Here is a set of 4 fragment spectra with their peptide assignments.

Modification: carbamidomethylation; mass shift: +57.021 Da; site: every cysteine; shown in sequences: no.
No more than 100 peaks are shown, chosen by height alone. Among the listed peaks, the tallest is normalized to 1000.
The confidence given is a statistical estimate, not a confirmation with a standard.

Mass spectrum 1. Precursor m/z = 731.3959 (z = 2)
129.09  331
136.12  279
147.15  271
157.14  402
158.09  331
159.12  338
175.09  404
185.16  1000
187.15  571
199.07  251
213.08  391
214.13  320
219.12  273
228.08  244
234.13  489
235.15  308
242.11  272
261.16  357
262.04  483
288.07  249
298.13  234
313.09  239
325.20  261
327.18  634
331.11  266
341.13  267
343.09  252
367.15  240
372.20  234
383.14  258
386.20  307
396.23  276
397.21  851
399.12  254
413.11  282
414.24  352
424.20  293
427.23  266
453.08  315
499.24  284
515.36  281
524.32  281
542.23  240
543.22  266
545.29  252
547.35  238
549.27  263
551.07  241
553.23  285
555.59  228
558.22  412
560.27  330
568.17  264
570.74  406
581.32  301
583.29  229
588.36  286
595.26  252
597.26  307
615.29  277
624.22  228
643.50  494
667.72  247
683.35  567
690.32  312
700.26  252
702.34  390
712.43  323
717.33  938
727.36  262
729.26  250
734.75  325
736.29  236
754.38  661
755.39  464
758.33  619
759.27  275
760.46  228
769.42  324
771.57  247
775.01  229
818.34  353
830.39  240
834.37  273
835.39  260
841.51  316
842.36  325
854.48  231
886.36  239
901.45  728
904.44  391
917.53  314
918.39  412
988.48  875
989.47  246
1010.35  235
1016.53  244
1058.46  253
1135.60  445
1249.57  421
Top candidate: IVNFSFASAQHLK (0.99)
Elemental formula: C68H104N18O18
Share of listed intensity explained: 24%
Species: Trichodesmium erythraeum
What each peak is: 129.09 = y1-18 | 147.15 = y1 | 185.16 = a2 | 213.08 = b2 | 242.11 = y2-18 | 327.18 = b3 | 397.21 = y3 | 543.22 = b5-18 | 683.35 = y6 | 690.32 = b6-18 | 754.38 = y7 | 901.45 = y8 | 988.48 = y9 | 989.47 = y9 isotope | 1135.60 = y10 | 1249.57 = y11

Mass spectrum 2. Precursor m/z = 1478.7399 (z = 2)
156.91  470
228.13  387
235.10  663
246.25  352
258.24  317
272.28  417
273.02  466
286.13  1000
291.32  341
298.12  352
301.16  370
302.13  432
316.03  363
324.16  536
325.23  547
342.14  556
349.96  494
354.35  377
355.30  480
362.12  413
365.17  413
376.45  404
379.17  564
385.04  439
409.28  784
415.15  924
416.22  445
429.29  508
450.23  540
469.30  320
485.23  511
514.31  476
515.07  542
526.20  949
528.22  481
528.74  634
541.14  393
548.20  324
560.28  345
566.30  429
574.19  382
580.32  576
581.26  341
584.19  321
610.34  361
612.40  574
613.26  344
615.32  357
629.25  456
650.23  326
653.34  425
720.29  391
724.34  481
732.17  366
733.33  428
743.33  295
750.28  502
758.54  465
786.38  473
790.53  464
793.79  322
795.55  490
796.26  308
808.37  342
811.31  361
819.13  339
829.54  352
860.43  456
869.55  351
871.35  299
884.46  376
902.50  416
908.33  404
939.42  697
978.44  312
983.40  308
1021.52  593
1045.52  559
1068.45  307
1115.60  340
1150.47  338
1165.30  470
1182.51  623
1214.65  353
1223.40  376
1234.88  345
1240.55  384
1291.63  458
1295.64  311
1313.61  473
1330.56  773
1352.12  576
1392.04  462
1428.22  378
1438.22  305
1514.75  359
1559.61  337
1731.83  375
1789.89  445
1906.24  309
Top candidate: VWELVEPLSPSLYLPCNVQDDQQVK (0.90)
Elemental formula: C133H206N32O42S
Share of listed intensity explained: 12%
Species: Trichodesmium erythraeum
What each peak is: 228.13 = y2-18 | 246.25 = y2 | 258.24 = a2 | 286.13 = b2 | 415.15 = b3 | 528.22 = b4 | 732.17 = y6 | 860.43 = y7 | 1150.47 = b10 | 1330.56 = y11

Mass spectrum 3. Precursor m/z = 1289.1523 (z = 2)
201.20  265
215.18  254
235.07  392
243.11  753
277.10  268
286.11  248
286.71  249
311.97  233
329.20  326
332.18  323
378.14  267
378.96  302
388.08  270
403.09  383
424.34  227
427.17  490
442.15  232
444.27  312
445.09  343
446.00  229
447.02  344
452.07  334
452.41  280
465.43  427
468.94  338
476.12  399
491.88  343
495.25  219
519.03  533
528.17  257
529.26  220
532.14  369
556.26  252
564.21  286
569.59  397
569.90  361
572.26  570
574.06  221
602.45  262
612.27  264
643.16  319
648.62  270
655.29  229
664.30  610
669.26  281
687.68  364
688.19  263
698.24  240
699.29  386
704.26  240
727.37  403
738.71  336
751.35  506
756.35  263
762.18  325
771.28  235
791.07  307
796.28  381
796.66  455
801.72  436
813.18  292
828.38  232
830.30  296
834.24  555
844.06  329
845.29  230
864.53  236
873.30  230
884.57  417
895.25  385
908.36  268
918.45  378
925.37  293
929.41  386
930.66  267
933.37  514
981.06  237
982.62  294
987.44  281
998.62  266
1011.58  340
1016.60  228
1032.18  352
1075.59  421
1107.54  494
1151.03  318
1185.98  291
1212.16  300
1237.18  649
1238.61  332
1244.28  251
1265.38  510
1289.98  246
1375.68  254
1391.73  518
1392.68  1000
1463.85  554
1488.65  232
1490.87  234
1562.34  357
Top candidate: EIISEEEDAVAQAVQTLSDFAALK (0.90)
Elemental formula: C112H181N27O42
Share of listed intensity explained: 11%
Species: Trichodesmium erythraeum
What each peak is: 215.18 = a2 | 243.11 = b2 | 572.26 = b5 | 664.30 = y6 | 751.35 = y7 | 830.30 = b7 | 864.53 = y8 | 1391.73 = y13

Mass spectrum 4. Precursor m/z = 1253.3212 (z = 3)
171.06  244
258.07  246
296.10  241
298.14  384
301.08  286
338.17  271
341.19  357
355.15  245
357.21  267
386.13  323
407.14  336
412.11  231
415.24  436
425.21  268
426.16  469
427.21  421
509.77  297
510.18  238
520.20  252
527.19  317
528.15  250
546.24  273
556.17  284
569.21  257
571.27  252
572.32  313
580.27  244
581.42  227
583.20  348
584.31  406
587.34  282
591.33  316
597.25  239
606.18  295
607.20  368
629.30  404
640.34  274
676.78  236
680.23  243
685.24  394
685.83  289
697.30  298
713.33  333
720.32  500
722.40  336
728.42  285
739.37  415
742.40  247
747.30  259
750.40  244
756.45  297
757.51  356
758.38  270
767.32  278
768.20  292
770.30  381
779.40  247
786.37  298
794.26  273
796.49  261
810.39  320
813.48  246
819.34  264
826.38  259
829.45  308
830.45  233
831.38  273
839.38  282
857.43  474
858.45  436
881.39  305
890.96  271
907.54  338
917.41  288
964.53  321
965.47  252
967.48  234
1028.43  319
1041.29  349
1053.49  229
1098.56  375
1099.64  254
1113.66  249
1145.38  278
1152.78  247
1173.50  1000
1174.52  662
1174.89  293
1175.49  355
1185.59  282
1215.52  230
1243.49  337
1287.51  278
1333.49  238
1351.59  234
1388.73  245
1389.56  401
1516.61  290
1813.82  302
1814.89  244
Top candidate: NKLDTLATQLSTTETITIPTNITNPQEVEALMEK (0.99)
Elemental formula: C161H273N41O59S
Share of listed intensity explained: 32%
Species: Trichodesmium erythraeum
What each peak is: 258.07 = y2-18 | 296.10 = y5^2 | 338.17 = b3-18 | 407.14 = y3 | 520.20 = y4 | 572.32 = b5 | 587.34 = y10^2 | 591.33 = y5 | 685.24 = b6 | 720.32 = y6 | 728.42 = a7 | 739.37 = b7-17 | 756.45 = b7 | 819.34 = y7 | 839.38 = b8-18 | 857.43 = b8 | 907.54 = y16^2 or b17-18^2 | 967.48 = b9-18 | 1098.56 = b10 | 1099.64 = b10 isotope | 1173.50 = y10 | 1174.52 = y10 isotope | 1185.59 = b11 or b22^2 | 1215.52 = y33^3 | 1287.51 = y11 | 1388.73 = y12 | 1516.61 = b14 | 1813.82 = y16 | 1814.89 = y16 isotope

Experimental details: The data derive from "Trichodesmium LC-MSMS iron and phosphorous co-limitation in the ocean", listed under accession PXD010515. Species: Trichodesmium erythraeum IMS101. Sample conditions: strain: IMS101. The protease here was trypsin. Recorded on Orbitrap Fusion. MS2 resolution: low (0.5 m/z tolerance).